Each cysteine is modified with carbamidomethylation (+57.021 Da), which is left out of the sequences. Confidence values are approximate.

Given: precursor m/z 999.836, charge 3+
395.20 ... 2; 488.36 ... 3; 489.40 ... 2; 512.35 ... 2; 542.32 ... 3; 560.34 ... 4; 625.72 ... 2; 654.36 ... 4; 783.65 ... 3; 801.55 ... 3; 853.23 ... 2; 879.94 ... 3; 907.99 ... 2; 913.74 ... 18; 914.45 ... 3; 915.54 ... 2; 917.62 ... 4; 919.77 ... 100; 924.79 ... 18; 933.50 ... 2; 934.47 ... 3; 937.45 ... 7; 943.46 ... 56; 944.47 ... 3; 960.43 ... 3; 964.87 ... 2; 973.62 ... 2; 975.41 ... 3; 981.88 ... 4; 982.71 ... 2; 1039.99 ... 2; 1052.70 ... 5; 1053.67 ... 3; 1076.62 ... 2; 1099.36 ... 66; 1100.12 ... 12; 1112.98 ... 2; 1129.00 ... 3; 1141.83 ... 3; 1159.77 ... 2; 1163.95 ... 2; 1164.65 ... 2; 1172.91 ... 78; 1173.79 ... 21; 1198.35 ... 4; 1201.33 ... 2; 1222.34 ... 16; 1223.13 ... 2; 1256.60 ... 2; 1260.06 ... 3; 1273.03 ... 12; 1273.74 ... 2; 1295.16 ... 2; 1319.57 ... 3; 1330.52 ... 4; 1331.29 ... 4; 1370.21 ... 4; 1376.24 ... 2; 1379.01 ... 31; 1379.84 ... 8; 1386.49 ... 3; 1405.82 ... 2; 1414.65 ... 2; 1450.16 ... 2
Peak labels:
1052.70: y9
933.50: y16^2
1099.36: y19^2
1172.91: y20^2
1222.34: y21^2
1273.03: y22^2
1379.01: y24^2
919.77: y24^3
943.46: y25^3
654.36: b7
801.55: b8
973.62: b18^2
913.74: y24-H2O^3
907.99: b17-H2O^2
924.79: y16-H2O^2 or y16-NH3^2
1053.67: y9+i
Possible peptides:
1) VAAPDTVFPFSQAESVWLPNHKDVLET	0.90
Mods: none
Calculated mass: 2996.4920 Da
Intensity explained: 72%
Cleavages seen: 8 of 26
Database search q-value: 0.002
Protein's organism: Bacillus subtilis
Peptide ends: one end was not made by the enzyme

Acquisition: Sample from Bacillus subtilis subsp. subtilis str. 168. Protease: trypsin. The fragmentation method was CID. The fragment scans are low resolution (about ±0.5 m/z).